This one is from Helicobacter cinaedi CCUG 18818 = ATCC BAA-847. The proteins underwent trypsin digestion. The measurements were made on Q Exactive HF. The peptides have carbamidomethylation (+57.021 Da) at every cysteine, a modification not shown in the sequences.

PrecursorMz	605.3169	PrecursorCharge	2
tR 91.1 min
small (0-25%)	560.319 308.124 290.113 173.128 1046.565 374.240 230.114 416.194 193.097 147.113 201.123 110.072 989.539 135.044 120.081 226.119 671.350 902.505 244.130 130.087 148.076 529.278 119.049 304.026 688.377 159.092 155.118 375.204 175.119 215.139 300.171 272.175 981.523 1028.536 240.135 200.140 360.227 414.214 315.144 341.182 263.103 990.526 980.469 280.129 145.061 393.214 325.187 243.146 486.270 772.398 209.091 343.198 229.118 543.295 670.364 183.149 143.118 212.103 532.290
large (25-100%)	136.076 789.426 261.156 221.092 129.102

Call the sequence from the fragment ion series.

Precursor (2+) at m/z 605.3169: neutral mass 1208.619 Da.

y ions: C-terminus first, starting mass water plus a proton (19.018):
y1 147.113: +128.095 = K
y2 261.156: +114.043 = N
y3 374.240: +113.084 = L/I
y4 560.319: +186.079 = W
y5 688.377: +128.058 = Q
y6 789.426: +101.049 = T
y7 902.505: +113.079 = L/I
y8 989.539: +87.034 = S
y9 1046.565: +57.026 = G
From the last y ion up to MH+: 163.06 = Y

Series: b; read from: N-terminus; start: a proton (1.007):
b2 221.092: +220.085 = maybe G + Y; order not shown
b3 308.124: +87.032 = S

It matches YGSITQWLNK, which is 1208.619 Da by calculation. The ladders do not distinguish L from I.

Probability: 99%
Marked peaks: 147.113 y_1, 261.156 y_2, 374.240 y_3, 560.319 y_4, 688.377 y_5, 789.426 y_6, 902.505 y_7, 989.539 y_8, 1046.565 y_9, 221.092 b_2, 308.124 b_3, 129.102 y_1-H2O, 130.087 y_1-NH3, 243.146 y_2-H2O, 244.130 y_2-NH3, 543.295 y_4-NH3, 671.350 y_5-NH3, 772.398 y_6-NH3, 486.270 y_8-H2O^2+, 290.113 b_3-H2O, 193.097 a_2, 280.129 a_3, 145.061 int(GS), 173.128 int(SI-CO), 201.123 int(SI), 212.103 int(TQ-H2O), 215.139 int(IT), 230.114 int(TQ), 272.175 int(WL-CO), 300.171 int(WL), 315.144 int(QW), 325.187 int(ITQ-H2O), 343.198 int(ITQ), 414.214 int(WLN), 416.194 int(TQW), 529.278 int(ITQW), 136.076 imm Y, 159.092 imm W